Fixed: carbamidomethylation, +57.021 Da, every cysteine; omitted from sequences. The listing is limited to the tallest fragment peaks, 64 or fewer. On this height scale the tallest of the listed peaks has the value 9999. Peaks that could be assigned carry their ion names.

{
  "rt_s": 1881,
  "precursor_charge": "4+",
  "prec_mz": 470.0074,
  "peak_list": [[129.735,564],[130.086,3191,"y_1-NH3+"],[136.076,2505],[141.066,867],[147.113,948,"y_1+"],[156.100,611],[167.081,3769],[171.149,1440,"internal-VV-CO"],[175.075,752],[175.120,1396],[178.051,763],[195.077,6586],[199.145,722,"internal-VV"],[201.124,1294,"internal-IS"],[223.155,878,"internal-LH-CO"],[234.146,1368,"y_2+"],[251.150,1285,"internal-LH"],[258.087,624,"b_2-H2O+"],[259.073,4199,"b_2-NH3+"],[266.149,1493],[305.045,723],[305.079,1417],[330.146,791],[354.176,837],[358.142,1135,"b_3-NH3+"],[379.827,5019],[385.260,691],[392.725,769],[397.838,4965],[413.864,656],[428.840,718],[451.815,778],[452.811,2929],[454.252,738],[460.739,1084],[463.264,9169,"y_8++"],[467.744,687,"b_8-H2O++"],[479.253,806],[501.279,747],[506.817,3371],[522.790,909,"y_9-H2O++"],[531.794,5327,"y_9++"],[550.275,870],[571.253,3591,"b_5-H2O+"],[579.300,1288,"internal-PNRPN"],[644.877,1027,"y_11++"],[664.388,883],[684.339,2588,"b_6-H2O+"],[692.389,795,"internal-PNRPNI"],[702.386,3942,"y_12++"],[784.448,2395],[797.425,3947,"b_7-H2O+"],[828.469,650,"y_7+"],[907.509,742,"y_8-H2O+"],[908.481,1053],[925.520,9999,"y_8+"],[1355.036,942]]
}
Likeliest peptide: QM(ox)VVDILHPNRPNISK
Reliability: strong
Modified residues: oxidation on M2
Molecular formula: C81H137N25O24S
Precursor error: +0.8 ppm
Cleavages seen: 7 of 15
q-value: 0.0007
From protein: 40S ribosomal protein S24 (SMACR_06911, A0A8S8ZZP5)

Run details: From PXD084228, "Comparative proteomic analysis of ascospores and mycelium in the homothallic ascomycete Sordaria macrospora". The sample comes from Sordaria macrospora. Sample details: genotype: wild type; medium: SWG medium. Peptides were produced with trypsin as the protease. The instrument in this experiment was Q Exactive HF; ions were fragmented by HCD.